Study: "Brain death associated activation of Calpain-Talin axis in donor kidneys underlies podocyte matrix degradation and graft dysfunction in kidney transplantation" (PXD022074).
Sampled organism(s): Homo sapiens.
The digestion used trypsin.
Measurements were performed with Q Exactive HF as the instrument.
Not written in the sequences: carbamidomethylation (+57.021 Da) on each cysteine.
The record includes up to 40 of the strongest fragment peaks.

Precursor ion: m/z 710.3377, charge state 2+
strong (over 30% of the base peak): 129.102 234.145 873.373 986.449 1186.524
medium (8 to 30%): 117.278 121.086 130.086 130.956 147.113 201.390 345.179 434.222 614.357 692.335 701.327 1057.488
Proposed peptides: {"NRSAEEGELAESK": "90%"}
PTMs: none; Error: -2.0 ppm; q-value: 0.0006; Source protein: 182 kDa tankyrase-1-binding protein (TNKS1BP1, Q9C0C2); Order not fixed by the main ion series: N1-E8
Annotated peaks:
234.145 y2+
873.373 b8+
129.102 y1-H2O+
1186.524 b11+
986.449 b9+
701.327 precursor-H2O++
345.179 y3-H2O+
434.222 y4+
147.113 y1+
1057.488 b10+
130.086 y1-NH3+